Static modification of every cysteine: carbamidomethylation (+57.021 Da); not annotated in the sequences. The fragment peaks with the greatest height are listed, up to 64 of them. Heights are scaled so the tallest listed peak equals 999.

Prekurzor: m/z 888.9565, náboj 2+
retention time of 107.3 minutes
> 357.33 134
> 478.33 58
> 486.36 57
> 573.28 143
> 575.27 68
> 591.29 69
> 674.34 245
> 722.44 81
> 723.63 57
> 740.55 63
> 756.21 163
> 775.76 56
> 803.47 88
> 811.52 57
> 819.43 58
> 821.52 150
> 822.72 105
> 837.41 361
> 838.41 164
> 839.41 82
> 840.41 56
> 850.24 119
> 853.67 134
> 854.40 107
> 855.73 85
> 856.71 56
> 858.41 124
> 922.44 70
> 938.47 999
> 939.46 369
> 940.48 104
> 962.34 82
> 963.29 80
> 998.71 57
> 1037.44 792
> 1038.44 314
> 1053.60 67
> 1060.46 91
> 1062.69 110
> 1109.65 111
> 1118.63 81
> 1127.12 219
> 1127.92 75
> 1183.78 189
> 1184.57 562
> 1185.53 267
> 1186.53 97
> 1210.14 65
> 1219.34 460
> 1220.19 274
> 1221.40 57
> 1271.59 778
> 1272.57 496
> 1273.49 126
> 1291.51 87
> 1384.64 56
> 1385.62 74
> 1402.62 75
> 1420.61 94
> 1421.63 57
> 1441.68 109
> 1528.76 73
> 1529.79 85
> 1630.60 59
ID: FTSGLSFVTYTSEPIK (very high)
Formula: C83H125N17O26; Backbone bonds with an ion: 12 of 15; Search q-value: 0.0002
Fragment matches:
> 357.33 134 y3+
> 478.33 58 a5+
> 486.36 57 y4+
> 573.28 143 y5+
> 575.27 68 b6-H2O+
> 591.29 69 unassigned
> 674.34 245 y6+
> 722.44 81 b7-H2O+
> 723.63 57 unassigned
> 740.55 63 unassigned
> 756.21 163 unassigned
> 775.76 56 unassigned
> 803.47 88 unassigned
> 811.52 57 unassigned
> 819.43 58 y7-H2O+
> 821.52 150 unassigned
> 822.72 105 unassigned
> 837.41 361 y7+
> 838.41 164 y7+ iso1
> 839.41 82 b8+
> 840.41 56 b8+ iso1
> 850.24 119 unassigned
> 853.67 134 unassigned
> 854.40 107 unassigned
> 855.73 85 unassigned
> 856.71 56 unassigned
> 858.41 124 unassigned
> 922.44 70 b9-H2O+
> 938.47 999 y8+
> 939.46 369 y8+ iso1
> 940.48 104 b9+
> 962.34 82 unassigned
> 963.29 80 unassigned
> 998.71 57 unassigned
> 1037.44 792 y9+
> 1038.44 314 y9+ iso1
> 1053.60 67 unassigned
> 1060.46 91 unassigned
> 1062.69 110 unassigned
> 1109.65 111 unassigned
> 1118.63 81 unassigned
> 1127.12 219 unassigned
> 1127.92 75 unassigned
> 1183.78 189 unassigned
> 1184.57 562 y10+
> 1185.53 267 y10+ iso1
> 1186.53 97 unassigned
> 1210.14 65 unassigned
> 1219.34 460 unassigned
> 1220.19 274 unassigned
> 1221.40 57 unassigned
> 1271.59 778 y11+
> 1272.57 496 y11+ iso1
> 1273.49 126 unassigned
> 1291.51 87 b12+
> 1384.64 56 y12+
> 1385.62 74 unassigned
> 1402.62 75 b13-H2O+
> 1420.61 94 b13+
> 1421.63 57 b13+ iso1
> 1441.68 109 y13+
> 1528.76 73 y14+
> 1529.79 85 y14+ iso1
> 1630.60 59 unassigned

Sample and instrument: Taxonomy: Drosophila melanogaster. Sample conditions: material: whole larvae; genotype: act-Gal4, Gal80ts > UAS-Ihog-RFP; treatment: RFP-Trap pull-down of Ihog-RFP; time: 18 h transgene expression; extract: RFP-Trap immunoprecipitate. Proteins were cut into peptides with trypsin. The measurements used LTQ Orbitrap Velos as the mass spectrometer and CID for fragmentation. The fragment scans are low resolution (about ±0.5 m/z).